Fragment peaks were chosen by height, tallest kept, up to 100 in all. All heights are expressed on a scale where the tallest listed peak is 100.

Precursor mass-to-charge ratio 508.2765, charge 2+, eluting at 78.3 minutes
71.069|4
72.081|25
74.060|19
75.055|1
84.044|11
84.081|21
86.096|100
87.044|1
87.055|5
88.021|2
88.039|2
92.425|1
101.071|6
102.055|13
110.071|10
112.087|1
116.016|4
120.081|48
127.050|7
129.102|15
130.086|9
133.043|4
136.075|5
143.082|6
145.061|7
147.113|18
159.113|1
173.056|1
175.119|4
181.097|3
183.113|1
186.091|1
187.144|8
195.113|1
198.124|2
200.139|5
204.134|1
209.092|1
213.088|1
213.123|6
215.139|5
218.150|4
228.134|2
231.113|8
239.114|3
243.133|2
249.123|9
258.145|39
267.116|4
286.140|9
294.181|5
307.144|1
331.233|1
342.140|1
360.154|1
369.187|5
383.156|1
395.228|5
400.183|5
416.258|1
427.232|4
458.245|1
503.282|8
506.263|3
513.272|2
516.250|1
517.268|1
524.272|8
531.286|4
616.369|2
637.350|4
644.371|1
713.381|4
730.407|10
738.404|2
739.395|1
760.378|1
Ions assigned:
  84.081 immonium K-NH3
  86.096 immonium L/I
  87.055 immonium N
  88.039 immonium D
  129.102 y1-H2O
  130.086 y1-NH3
  145.061 a1
  147.113 y1
  173.056 b1
  200.139 y2-H2O
  218.150 y2
  258.145 a2
  286.140 b2
  331.233 y3
  383.156 b3-NH3
  400.183 b3
  503.282 y5
  513.272 b4
  616.369 y6
  713.381 y7-NH3
  730.407 y7
Candidate: [Carbamidomethyl]-DLNLGDLAK
Match probability: 0.80
Lower-ranked matches: D[Carbamidomethyl]LNLGDLAK, 0.10
The peaks do not settle the modification site.
Protein: NAD-dependent protein deacylase (cobB, O25849); Residues: 125-133

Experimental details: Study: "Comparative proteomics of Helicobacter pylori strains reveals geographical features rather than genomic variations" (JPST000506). Sample details: organism: Helicobacter pylori. Cleaved with trypsin.